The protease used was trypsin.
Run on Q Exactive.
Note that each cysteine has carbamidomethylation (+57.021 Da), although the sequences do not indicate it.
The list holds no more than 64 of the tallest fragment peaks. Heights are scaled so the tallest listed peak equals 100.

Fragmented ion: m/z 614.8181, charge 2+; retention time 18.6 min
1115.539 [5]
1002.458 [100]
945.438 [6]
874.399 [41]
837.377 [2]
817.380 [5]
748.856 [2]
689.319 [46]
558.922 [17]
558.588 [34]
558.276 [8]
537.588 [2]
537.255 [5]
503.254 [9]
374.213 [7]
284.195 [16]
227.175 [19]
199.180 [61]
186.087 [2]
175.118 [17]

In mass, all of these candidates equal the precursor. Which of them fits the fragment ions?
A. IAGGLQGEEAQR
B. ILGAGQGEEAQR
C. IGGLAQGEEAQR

Which one? B, ILGAGQGEEAQR. Matched ions (b and y): 7 for A, 12 for B and 7 for C.

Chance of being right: 0.99
Fragment annotation: 175.118 = y1, 186.087 = internal GQ, 199.180 = a2, 227.175 = b2, 284.195 = b3, 374.213 = y3, 503.254 = y4, 558.276 = y11++, 689.319 = y6, 817.380 = y7, 874.399 = y8, 945.438 = y9, 1002.458 = y10, 1115.539 = y11